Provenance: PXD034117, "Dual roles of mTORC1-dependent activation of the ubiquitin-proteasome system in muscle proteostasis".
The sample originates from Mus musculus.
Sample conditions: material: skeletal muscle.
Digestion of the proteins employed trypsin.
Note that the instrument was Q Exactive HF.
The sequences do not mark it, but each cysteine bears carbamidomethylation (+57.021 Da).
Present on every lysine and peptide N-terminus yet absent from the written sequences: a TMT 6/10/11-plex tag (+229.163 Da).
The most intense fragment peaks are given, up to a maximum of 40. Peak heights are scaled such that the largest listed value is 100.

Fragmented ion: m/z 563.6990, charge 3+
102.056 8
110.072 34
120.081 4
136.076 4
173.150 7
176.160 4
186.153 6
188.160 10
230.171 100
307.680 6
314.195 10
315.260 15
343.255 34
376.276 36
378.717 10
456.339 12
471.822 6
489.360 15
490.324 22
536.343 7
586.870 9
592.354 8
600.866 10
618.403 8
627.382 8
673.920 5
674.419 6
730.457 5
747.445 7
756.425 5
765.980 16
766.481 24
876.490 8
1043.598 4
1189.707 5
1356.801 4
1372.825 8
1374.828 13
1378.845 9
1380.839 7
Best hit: LLKEEELK (confident)
PTMs: only the fixed ones | Formula: C69[13C]12H140N13[15N]3O21 | Error: +3.5 ppm | Intensity explained: 55% | Bonds covered: 7 of 7 | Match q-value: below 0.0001 | Species: Mus musculus | Observed mass: 1688.075 Da | Order not fixed by the main ion series: none
Peak annotations: 230.171 (whole tag); 376.276 (y_1+); 343.255 (b_1+); 315.260 (a_1+); 489.360 (y_2+); 456.339 (b_2+); 600.866 (b_6++); 102.056 (imm(E)); 876.490 (y_5+); 618.403 (y_3+); 592.354 (b_6-NH3++); 747.445 (y_4+); 536.343 (b_5++); 471.822 (b_4++); 674.419 (y_7++ iso1); 673.920 (y_7++)